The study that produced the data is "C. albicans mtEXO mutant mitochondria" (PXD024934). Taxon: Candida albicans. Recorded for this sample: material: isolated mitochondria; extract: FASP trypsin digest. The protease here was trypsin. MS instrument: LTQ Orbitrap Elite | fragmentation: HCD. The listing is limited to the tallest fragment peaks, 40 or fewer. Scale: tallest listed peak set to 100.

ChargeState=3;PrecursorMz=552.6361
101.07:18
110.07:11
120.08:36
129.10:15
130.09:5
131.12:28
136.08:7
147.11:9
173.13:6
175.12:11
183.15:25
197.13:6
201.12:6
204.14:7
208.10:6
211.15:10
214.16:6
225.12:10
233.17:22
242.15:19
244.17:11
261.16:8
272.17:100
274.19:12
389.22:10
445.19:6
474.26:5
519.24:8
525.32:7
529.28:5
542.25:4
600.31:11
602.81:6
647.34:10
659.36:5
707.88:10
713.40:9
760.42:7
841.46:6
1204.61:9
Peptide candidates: {"LQPLSDEIIKGEEGK": 0.99}
Modified residues: none
Monoisotopic mass: 1654.8778 Da
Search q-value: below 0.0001
Taxon: Candida albicans
Residues the ladder does not order: L1-Q2, P3-L4, S5-I8, G11-E13
Fragment ions: 101.07 -> imm Q; 129.10 -> y(1)-18; 130.09 -> y(1)-17; 147.11 -> y(1); 204.14 -> y(2); 214.16 -> a(2); 225.12 -> b(2)-17; 242.15 -> b(2); 445.19 -> y(4)-17; 519.24 -> y(5); 542.25 -> int PLSDE; 602.81 -> y(11)^2; 647.34 -> y(6); 707.88 -> y(13)^2; 760.42 -> y(7); 1204.61 -> y(11)